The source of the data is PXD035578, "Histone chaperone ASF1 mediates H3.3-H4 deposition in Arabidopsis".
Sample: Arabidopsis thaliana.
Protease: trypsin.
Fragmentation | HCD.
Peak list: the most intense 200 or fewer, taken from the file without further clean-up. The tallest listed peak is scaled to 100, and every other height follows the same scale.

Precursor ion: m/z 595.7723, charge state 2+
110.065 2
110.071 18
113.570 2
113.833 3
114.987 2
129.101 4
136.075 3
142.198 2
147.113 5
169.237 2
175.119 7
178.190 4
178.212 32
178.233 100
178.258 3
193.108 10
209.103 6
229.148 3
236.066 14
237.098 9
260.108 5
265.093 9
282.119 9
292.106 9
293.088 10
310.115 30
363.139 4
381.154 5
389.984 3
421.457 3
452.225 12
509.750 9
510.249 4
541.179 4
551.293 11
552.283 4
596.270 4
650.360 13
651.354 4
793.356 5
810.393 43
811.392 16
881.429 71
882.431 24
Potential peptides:
1. (cam)-DHAC(cam)VVGGYR, leaning, 75%
2. DH(cam)AC(cam)VVGGYR, doubtful, 10%
3. D(cam)HAC(cam)VVGGYR, doubtful, 5%
Neutral mass: 1189.530 Da
Ions assigned (first sequence): 175.119 y1, 452.225 y4, 551.293 y5, 650.360 y6, 810.393 y7, 881.429 y8, 509.750 y9++, 310.115 b2, 381.154 b3, 541.179 b4, 292.106 b2-H2O, 363.139 b3-H2O, 282.119 a2, 209.103 internal HA, 260.108 internal C(cam)V, 110.071 immonium H, 136.075 immonium Y, 510.249 y9++ M+1, 811.392 y7 M+1, 882.431 y8 M+1